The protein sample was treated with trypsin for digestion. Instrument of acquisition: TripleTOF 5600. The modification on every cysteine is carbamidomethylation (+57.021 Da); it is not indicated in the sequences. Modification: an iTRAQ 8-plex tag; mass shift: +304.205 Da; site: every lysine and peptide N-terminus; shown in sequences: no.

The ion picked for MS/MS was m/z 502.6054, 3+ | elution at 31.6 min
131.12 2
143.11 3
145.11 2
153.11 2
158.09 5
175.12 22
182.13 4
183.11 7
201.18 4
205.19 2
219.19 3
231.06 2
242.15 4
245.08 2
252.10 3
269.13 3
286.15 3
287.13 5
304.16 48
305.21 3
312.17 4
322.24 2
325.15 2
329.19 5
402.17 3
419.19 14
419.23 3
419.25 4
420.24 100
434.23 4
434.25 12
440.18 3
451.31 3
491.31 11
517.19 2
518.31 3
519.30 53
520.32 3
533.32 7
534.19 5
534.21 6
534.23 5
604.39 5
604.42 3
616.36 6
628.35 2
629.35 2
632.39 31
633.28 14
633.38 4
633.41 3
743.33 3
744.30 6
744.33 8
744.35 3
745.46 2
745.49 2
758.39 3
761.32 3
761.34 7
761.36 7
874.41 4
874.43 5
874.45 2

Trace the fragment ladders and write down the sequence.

Taking the precursor at m/z 502.6054 with its charge of 3+, we get a neutral mass of 1504.794 Da.

The y ladder begins at 19.018 (water plus a proton) and is read from the C-terminus:
y1 175.12: +156.10 = R
y2 304.16: +129.04 = E
y3 419.19: +115.03 = D
y4 534.21: +115.02 = D
y5 633.28: +99.07 = V
y6 761.34: +128.06 = Q
y7 874.43: +113.09 = L/I
Mass difference, last y ion to MH+: 631.37 = a gap that this step does not resolve

b series | from N-terminus | start H+ (1.007):
b1 420.24: +419.23 = D with the terminal +304.21
b2 519.30: +99.06 = V
b3 632.39: +113.09 = L/I
b4 745.49: +113.10 = L/I

The sequence assigned to this spectrum is DVLLQVDDER, and its computed mass is 1504.804 Da. The masses do not tell L from I, so that choice is not read from the ladders.

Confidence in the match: 99%
Peak assignments:
mz,ion
158.09,y1-NH3
175.12,y1
231.06,internal DD
286.15,y2-H2O
287.13,y2-NH3
304.16,y2
305.21,tag ion
402.17,y3-NH3
419.19,y3
420.24,b1
491.31,a2
517.19,y4-NH3
519.30,b2
534.21,y4
604.39,a3
632.39,b3
633.28,y5
743.33,y6-H2O
744.33,y6-NH3
745.49,b4
761.34,y6
874.43,y7